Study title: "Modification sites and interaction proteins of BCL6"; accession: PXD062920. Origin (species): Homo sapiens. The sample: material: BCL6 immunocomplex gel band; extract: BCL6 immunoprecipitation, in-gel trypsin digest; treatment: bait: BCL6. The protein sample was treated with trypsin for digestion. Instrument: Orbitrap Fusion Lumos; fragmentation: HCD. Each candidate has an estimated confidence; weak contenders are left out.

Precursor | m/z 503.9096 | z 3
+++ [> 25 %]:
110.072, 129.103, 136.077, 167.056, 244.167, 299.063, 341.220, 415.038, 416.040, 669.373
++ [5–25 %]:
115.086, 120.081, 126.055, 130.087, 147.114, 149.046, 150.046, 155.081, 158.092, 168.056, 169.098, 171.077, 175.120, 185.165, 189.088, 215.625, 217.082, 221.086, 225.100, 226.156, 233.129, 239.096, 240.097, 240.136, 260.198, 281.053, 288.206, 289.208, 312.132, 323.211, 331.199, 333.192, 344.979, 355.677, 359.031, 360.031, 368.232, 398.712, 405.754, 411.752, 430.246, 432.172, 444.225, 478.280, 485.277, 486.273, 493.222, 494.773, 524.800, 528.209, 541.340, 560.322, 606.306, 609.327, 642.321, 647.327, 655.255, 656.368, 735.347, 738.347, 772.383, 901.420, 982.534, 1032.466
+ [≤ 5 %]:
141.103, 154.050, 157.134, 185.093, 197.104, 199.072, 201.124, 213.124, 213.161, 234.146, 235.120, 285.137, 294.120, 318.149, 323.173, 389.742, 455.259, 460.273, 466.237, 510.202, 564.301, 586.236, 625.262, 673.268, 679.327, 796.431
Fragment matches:
| m/z | ion |
|---|---|
| 110.072 | immonium H |
| 129.103 | y1-H2O |
| 130.087 | y1-NH3 |
| 136.077 | immonium Y |
| 147.114 | y1 |
| 189.088 | a2 |
| 199.072 | b2-H2O |
| 217.082 | b2 |
| 226.156 | y2-H2O |
| 244.167 | y2 |
| 294.120 | int. SHS-H2O |
| 312.132 | int. SHS |
| 323.211 | y3-H2O |
| 341.220 | y3 |
| 432.172 | int. YMH |
| 460.273 | y4-H2O |
| 478.280 | y4 |
| 510.202 | b5-H2O |
| 528.209 | b5 |
| 609.327 | y5 |
| 625.262 | b6 |
| 647.327 | y11++ |
| 738.347 | b7 |
| 772.383 | y6 |
| 901.420 | b8 |
| 982.534 | y8 |
| 1032.466 | b9 |
What it could be:
1. SESHSPLYMHPPK 0.99
Modified residues: none
Formula: C67H100N18O20S
Mass error: -0.8 ppm
Bond coverage: 9 of 12
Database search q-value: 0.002
Organism: Homo sapiens
Measured neutral mass: 1508.707 Da
Order not shown by the fragments: S1-E2, S3-S5